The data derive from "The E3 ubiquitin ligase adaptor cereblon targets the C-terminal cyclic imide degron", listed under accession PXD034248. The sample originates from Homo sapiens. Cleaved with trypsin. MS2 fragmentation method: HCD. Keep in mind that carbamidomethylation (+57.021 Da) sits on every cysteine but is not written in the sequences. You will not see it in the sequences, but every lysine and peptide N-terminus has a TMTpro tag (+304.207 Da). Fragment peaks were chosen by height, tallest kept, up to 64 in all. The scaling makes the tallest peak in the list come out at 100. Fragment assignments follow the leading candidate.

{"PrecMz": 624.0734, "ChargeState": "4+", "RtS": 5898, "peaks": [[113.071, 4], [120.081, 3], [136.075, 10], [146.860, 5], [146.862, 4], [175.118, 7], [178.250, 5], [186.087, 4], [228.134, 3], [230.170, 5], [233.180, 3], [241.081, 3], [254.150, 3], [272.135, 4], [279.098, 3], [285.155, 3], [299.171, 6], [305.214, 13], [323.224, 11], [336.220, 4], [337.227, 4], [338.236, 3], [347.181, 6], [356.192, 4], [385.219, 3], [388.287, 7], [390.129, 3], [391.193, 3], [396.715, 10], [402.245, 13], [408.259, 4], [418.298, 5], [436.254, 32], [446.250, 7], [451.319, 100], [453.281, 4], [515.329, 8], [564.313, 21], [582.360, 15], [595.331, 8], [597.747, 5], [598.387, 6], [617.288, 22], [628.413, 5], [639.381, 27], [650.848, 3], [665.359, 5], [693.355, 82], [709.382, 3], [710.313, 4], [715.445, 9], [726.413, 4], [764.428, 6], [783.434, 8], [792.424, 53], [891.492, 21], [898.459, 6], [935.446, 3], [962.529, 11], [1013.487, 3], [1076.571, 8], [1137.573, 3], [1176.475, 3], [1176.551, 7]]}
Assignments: 136.075 immonium Y, 186.087 internal AN, 228.134 internal NL, 279.098 internal YD, 285.155 internal VAN, 299.171 internal ANL, 305.214 intact tag, 356.192 internal NLQ, 408.259 a1+, 436.254 b1+, 451.319 y1+, 564.313 b2+, 582.360 y2+, 639.381 y3+, 665.359 a3+, 693.355 b3+, 709.382 y4-NH3+, 726.413 y4+, 764.428 a4+, 783.434 y5+, 792.424 b4+, 891.492 b5+, 898.459 y6+, 962.529 b6+, 1013.487 y7+, 1076.571 b7+, 1176.551 y8+
First choice: MQEVVANLQYDDGSGMK
Match confidence: very strong
Modified residues: only the fixed ones
Elemental formula: C94[13C]14H175N23[15N]4O35S2
Monoisotopic mass: 2492.2536 Da
Intensity explained: 69%
Backbone bonds with an ion: 15 of 16
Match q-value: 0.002
Observed mass: 2492.264 Da
Order not shown by the fragments: L8-Q9